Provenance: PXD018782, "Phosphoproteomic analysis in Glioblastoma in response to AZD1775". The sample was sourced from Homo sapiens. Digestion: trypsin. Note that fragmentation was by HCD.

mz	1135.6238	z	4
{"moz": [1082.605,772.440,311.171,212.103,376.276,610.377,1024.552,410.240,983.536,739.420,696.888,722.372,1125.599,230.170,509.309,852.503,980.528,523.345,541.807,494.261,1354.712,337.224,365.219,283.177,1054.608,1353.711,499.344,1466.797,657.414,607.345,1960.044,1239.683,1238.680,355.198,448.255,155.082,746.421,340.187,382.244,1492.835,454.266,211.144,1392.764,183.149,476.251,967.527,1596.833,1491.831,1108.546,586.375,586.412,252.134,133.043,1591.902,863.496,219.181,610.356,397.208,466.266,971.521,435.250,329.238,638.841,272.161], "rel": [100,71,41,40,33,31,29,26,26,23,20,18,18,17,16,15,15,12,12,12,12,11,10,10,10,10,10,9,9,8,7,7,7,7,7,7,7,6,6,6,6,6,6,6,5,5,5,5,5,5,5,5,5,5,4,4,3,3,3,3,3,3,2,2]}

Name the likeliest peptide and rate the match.
(tmt)-VAVSADPNVPNVVVTGLTLVC(cam)SSAPGPLELDLTGDLESFK(tmt)
Certainty: fairly high, 90%

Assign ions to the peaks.
376.276 y1; 523.345 y2; 610.377 y3; 739.420 y4; 852.503 y5; 967.527 y6; 1024.552 y7; 1125.599 y8; 1238.680 y9; 1353.711 y10; 1466.797 y11; 1960.044 y16; 980.528 y16^2; 329.238 b1; 499.344 b3; 586.375 b4; 657.414 b5; 772.440 b6; 983.536 b8; 1082.605 b9; 1392.764 b12; 1491.831 b13; 971.521 y16-H2O^2; 1054.608 a9; 155.082 internal-PG; 183.149 internal-PL-CO; 211.144 internal-PL; 212.103 internal-PN; 252.134 internal-PGP; 272.161 internal-TGL; 311.171 internal-PNV; 340.187 internal-PLE; 365.219 internal-PGPL; 397.208 internal-GPLE; 410.240 internal-VPNV; 494.261 internal-PGPLE; 509.309 internal-PNVVV; 607.345 internal-PGPLEL; 610.356 internal-PNVVVT; 133.043 immonium C(cam); 230.170 intact tag; 1239.683 y9 isotope; 1354.712 y10 isotope; 1492.835 b13 isotope

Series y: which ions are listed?
y1, y2, y3, y4, y5, y6, y7, y8, y9, y10, y11 and y16.

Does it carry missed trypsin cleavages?
The peptide contains none.

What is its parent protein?
Rho GDP-dissociation inhibitor 1 (ARHGDIA, P52565), residues 59 to 98.